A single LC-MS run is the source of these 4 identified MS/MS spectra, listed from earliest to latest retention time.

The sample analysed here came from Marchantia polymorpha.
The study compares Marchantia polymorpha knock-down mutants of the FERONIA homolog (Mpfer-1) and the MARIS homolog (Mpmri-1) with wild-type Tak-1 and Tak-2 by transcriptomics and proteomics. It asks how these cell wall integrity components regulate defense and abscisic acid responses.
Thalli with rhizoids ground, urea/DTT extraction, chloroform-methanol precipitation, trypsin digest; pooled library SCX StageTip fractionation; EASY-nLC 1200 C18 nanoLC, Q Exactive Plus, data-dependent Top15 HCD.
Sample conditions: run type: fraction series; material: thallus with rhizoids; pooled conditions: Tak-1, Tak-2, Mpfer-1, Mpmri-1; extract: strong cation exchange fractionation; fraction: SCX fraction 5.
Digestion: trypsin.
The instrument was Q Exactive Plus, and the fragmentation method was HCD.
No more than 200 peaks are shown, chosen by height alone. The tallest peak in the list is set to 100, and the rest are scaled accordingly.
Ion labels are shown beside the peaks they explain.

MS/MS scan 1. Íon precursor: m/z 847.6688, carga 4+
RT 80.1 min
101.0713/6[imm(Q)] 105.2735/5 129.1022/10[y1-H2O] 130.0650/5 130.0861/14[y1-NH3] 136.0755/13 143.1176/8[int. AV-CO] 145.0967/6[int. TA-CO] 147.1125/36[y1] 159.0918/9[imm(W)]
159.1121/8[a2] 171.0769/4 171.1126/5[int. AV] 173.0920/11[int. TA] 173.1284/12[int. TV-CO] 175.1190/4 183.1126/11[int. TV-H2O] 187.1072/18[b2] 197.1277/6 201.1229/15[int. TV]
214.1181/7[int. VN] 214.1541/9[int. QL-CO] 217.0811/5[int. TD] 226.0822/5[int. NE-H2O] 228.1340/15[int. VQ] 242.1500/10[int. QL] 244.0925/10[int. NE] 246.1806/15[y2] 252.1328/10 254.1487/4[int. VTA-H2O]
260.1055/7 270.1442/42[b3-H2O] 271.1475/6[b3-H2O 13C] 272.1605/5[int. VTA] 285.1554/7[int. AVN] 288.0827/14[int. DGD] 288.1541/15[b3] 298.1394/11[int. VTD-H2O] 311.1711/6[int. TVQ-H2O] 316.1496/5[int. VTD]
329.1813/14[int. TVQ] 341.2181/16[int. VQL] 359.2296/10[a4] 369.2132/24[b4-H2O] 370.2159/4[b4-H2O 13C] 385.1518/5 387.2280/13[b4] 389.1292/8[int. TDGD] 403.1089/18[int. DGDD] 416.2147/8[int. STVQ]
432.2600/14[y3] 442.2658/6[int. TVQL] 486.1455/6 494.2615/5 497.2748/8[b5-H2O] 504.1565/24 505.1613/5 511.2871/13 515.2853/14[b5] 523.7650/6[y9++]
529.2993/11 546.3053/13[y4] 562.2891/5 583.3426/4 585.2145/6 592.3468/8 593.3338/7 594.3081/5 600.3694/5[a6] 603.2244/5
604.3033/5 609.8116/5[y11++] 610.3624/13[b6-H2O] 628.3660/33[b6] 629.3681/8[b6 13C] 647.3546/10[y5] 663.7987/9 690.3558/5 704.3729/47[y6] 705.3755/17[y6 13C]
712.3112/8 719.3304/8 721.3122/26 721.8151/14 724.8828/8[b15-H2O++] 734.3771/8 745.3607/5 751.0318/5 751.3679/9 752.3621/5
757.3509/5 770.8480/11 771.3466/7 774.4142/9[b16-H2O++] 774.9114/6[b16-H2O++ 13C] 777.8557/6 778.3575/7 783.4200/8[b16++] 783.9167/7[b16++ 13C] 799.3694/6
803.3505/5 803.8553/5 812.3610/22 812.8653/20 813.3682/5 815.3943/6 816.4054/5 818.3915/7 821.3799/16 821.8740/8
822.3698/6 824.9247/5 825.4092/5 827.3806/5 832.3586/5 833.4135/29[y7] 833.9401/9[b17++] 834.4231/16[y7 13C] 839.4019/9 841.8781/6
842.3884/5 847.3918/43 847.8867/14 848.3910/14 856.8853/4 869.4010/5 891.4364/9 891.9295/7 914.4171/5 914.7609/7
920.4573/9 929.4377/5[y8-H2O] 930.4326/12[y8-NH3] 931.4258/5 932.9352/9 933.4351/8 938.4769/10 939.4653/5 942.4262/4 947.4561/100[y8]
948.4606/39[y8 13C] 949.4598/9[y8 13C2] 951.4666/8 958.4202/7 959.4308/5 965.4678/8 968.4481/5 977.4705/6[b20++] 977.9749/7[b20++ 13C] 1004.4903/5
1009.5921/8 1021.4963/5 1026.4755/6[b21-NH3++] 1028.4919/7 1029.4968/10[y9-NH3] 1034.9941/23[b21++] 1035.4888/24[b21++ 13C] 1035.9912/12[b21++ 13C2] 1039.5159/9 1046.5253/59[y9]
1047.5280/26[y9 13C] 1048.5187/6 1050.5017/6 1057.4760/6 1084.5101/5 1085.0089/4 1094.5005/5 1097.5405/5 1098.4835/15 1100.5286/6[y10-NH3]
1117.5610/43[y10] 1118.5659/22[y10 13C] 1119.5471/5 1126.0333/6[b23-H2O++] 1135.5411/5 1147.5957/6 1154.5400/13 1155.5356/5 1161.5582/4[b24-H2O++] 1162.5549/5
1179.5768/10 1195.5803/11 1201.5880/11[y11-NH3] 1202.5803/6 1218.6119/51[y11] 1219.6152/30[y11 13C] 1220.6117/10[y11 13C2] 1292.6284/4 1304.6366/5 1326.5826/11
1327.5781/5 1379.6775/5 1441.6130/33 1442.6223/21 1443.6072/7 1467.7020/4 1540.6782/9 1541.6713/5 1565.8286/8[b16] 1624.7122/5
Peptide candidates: {"VSTVQLPGARPDASSVTDGDDVTAVNEGTNWVK at M+2": 0.99}
Elemental formula: C143H229N41O54; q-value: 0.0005; Residues the ladder does not order: V1-S2, P7-V16, D18-D20

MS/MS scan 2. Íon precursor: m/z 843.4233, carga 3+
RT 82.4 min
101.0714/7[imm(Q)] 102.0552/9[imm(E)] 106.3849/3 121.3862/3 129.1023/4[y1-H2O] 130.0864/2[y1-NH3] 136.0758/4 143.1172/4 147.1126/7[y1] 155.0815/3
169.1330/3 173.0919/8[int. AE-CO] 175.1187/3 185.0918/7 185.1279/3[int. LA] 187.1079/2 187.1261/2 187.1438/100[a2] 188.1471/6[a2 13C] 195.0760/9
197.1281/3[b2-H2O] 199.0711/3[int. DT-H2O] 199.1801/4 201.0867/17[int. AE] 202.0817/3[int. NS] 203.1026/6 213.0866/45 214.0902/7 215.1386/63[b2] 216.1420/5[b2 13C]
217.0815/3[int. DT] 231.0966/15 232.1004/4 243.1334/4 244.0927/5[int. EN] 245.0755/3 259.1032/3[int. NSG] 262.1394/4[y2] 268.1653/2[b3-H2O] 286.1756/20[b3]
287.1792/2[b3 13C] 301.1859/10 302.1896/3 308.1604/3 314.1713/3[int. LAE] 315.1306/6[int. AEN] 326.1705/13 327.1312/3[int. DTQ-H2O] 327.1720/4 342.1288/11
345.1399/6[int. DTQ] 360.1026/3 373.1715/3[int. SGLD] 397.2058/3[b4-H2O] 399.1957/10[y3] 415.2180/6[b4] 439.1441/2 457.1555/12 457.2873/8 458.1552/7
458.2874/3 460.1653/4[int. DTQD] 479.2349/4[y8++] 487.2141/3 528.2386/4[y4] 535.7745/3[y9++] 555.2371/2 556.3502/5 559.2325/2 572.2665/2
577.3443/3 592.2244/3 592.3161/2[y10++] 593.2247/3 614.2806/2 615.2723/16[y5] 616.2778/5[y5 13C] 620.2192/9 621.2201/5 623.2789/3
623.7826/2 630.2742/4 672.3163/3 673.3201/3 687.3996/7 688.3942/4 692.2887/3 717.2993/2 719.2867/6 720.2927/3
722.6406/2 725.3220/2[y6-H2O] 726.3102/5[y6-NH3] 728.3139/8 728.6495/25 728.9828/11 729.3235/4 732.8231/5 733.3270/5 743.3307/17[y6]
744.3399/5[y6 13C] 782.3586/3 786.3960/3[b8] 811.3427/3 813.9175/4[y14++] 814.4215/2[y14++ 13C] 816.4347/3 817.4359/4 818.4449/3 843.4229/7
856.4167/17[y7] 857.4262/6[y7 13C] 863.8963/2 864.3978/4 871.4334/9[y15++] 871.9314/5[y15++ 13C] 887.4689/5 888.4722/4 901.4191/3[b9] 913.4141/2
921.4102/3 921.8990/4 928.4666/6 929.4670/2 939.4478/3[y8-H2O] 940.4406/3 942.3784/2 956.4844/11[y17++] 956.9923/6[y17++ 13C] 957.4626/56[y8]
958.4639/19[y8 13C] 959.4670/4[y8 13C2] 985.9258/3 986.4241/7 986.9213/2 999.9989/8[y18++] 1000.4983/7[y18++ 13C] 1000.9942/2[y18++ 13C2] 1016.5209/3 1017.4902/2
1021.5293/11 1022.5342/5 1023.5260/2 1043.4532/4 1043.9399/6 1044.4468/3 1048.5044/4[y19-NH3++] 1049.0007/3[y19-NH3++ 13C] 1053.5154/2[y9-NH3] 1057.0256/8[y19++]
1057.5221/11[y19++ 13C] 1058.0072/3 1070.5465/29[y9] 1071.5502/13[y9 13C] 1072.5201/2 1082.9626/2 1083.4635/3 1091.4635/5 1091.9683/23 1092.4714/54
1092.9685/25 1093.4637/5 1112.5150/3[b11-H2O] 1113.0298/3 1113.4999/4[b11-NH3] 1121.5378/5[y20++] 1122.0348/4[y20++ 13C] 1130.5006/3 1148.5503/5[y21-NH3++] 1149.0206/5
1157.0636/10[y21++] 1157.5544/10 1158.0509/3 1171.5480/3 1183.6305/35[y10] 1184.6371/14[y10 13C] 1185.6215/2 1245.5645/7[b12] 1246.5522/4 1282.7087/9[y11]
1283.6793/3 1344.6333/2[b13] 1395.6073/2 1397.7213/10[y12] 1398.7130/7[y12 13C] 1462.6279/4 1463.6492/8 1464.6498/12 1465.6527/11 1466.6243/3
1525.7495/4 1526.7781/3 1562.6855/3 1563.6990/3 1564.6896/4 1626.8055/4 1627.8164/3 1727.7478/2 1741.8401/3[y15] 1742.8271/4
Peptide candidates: {"TLAENSGLDTQDVLITLQSEHDK at M+1": 0.99}
Elemental formula: C106H175N29O42; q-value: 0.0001; Residues the ladder does not order: T1-L2, G7-L8, T10-Q11

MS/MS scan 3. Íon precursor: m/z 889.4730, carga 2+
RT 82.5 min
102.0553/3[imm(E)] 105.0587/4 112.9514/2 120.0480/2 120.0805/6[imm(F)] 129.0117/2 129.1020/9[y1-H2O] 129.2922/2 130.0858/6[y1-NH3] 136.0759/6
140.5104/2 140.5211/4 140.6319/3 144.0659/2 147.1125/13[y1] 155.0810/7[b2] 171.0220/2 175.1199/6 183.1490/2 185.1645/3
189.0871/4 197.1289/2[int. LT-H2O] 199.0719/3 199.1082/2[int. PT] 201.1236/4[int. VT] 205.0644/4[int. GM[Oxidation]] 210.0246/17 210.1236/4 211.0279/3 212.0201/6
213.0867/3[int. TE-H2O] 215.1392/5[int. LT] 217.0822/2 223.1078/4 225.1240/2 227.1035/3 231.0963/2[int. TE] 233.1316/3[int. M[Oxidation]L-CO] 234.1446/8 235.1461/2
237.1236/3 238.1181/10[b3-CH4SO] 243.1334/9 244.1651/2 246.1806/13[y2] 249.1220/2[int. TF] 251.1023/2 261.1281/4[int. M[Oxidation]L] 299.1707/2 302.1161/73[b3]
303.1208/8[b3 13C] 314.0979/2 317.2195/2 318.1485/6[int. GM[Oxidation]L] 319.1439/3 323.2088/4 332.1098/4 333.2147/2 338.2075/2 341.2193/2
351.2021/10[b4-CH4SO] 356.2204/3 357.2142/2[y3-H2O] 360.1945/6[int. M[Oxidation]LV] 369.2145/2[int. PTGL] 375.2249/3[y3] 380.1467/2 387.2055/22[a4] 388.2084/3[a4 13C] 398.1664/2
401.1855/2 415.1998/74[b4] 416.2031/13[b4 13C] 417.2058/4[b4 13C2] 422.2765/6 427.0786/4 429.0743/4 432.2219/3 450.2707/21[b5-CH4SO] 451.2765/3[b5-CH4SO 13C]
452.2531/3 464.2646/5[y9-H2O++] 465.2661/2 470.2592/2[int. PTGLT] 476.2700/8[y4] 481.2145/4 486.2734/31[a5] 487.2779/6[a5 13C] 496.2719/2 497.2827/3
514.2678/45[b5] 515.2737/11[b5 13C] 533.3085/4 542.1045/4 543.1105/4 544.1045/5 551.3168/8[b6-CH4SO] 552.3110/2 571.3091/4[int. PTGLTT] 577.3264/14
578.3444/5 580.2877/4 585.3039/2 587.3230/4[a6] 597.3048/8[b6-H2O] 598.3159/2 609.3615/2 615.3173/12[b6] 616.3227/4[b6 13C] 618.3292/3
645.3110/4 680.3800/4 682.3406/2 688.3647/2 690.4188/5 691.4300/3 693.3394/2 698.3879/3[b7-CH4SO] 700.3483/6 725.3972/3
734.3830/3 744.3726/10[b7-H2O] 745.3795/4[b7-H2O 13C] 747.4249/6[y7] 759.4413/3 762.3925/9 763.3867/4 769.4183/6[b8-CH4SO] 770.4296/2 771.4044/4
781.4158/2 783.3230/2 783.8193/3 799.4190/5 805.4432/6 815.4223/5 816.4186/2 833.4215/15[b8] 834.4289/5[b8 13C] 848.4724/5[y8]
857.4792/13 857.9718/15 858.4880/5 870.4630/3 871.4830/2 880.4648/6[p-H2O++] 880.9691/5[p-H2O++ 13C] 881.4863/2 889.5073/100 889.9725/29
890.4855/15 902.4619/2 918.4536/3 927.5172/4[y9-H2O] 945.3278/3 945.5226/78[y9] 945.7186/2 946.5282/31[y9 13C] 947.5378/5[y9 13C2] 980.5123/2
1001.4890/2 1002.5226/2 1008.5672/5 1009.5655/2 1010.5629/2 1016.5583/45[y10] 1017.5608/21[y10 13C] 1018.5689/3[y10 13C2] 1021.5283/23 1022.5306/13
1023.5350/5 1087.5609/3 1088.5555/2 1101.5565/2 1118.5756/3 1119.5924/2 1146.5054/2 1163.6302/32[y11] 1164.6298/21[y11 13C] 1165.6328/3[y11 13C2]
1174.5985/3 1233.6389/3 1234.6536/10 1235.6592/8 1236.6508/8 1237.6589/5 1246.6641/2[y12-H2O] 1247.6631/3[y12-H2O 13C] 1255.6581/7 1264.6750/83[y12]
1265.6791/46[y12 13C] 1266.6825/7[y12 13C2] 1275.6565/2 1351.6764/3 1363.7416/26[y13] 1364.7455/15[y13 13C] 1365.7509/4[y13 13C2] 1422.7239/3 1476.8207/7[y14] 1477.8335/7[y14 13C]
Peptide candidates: {"PGM[Oxidation]LVTFAPTGLTTEVK": 0.95}
Elemental formula: C80H132N18O25S; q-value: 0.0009; Residues the ladder does not order: P1-G2, G11-T13

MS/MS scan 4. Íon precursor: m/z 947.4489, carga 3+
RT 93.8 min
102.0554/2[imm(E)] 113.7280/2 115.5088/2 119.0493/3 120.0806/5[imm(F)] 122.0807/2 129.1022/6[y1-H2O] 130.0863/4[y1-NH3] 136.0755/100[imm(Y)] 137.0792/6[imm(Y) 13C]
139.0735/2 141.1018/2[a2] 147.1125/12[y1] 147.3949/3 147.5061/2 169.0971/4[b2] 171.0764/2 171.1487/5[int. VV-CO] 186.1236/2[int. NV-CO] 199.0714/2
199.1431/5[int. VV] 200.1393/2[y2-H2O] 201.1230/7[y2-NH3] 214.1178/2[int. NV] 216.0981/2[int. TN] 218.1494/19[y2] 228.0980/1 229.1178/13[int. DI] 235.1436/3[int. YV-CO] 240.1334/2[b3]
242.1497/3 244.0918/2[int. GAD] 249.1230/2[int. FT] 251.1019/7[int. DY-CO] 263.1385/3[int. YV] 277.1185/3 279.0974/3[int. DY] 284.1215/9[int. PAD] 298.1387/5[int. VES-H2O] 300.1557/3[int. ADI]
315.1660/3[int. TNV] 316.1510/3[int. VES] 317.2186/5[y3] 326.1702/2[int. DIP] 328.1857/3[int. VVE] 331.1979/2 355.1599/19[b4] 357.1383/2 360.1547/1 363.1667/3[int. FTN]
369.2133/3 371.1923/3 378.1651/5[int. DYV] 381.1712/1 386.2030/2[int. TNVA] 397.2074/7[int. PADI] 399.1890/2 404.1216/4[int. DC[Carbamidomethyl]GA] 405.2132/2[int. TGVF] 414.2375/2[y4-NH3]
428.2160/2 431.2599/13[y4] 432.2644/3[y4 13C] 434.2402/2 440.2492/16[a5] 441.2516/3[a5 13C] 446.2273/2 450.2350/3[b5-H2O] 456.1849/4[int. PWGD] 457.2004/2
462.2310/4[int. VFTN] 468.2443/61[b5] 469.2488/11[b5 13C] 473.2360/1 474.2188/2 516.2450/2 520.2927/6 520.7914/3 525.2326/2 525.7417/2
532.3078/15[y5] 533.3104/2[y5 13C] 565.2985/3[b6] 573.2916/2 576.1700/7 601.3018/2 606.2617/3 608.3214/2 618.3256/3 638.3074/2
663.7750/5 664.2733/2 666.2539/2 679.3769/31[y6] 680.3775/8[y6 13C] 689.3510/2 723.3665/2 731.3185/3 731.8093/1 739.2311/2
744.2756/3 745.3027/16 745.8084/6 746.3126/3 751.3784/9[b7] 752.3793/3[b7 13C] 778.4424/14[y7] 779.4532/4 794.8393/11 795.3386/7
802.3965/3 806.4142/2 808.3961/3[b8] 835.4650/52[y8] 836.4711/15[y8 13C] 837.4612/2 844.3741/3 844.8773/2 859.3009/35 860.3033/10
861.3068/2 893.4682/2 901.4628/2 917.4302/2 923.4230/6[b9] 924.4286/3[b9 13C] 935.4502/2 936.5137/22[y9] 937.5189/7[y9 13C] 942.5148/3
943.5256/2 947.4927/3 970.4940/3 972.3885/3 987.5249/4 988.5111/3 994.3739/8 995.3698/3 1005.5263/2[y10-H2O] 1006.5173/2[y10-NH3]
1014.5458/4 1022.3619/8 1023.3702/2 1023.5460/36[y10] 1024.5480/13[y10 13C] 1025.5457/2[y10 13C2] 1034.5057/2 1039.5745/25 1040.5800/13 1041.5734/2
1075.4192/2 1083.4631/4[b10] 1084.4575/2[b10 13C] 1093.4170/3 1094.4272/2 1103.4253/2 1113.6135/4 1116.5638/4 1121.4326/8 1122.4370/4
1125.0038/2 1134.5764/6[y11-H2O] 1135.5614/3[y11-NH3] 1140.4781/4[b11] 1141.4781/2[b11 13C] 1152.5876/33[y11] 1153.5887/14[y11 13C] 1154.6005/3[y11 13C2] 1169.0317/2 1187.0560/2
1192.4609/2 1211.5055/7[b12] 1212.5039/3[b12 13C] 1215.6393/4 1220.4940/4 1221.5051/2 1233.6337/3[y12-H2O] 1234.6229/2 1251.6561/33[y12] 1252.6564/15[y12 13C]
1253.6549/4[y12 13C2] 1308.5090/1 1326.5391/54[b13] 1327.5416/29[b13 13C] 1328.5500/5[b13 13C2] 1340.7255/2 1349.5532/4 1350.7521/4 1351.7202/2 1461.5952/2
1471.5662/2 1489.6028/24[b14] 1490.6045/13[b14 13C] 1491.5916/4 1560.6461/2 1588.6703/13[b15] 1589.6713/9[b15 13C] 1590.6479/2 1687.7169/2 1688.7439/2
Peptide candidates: {"APADIPWGDC[Carbamidomethyl]GADYVVESTGVFTNVAK at M+1": 0.98}
Elemental formula: C126H187N31O42S; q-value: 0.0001; Residues the ladder does not order: A1-P2